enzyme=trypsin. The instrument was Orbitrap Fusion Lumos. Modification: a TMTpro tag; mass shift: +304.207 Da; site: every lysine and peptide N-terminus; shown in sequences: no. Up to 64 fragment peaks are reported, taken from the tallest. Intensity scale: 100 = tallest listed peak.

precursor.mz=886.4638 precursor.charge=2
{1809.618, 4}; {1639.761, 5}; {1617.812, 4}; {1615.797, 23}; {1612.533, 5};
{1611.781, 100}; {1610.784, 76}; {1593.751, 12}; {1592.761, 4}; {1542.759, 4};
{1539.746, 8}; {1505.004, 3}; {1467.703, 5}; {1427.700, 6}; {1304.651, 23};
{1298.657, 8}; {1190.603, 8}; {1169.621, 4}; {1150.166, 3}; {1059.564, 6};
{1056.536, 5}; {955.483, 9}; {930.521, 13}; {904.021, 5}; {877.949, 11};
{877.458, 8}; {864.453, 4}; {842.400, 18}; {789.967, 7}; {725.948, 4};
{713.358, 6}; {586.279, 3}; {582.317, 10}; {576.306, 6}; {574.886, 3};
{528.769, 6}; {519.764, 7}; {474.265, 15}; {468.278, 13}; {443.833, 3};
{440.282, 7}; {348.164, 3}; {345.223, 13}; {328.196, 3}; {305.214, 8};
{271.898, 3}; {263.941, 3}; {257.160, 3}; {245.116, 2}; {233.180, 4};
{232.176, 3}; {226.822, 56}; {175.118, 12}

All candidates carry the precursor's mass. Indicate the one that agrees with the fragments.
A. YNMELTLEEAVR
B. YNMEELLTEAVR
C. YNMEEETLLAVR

Candidate A: YNMELTLEEAVR. Series b and y, matched ions: 16 for A, 13 for B and 11 for C.

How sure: confident, 99%
Fragment annotation:
1304.65: y11
842.40: b4
474.27: y4
468.28: b1
345.22: y3
930.52: y8
175.12: y1
877.95: precursor-NH3^2+
582.32: b2
955.48: b5
305.21: cleaved tag
1190.60: y10
877.46: precursor-H2O^2+
1298.66: b8
440.28: a1
713.36: b3
1059.56: y9
1427.70: b9
1056.54: b6
1169.62: b7
257.16: y2-NH3
328.20: y3-NH3
586.28: y5-NH3